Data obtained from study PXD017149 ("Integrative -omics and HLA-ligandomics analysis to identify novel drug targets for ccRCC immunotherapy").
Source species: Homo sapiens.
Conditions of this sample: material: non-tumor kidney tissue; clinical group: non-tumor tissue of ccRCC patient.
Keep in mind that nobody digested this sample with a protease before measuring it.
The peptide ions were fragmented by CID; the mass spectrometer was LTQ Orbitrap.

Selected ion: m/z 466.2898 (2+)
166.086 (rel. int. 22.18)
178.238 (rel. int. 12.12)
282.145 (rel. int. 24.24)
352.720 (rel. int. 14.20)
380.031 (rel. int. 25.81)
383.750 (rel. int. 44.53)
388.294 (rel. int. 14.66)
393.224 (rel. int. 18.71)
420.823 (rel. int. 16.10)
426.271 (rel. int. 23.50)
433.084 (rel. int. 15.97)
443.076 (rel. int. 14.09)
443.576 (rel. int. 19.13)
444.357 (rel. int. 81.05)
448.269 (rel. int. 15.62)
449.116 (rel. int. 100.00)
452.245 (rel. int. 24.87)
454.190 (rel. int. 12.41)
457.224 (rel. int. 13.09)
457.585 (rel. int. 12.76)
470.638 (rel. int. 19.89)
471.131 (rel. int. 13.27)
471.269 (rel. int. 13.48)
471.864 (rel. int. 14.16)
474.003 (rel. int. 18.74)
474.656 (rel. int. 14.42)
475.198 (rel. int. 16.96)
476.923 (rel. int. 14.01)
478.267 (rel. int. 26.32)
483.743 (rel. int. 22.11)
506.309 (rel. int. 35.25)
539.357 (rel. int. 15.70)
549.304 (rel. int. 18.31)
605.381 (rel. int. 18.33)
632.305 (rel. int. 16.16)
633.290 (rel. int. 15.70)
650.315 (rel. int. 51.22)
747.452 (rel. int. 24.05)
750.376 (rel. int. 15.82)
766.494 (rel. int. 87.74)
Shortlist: {"AIAAVIARF": "near certain"}
Modifications: none | Chemical formula: C44H74N12O10 | Matched intensity: 29% | Bond coverage: 5 of 8 | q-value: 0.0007 | Protein: Interferon alpha-inducible protein 27, mitochondrial (IFI27, P40305) | Neutral mass: 930.565 Da | Order not shown by the fragments: A1-I2, A7-R8
Matched peaks:
y1 166.086
b8^2 383.750
y3 393.224
b5 426.271
y4 506.309
b6 539.357
y5 605.381
y7 747.452
b8 766.494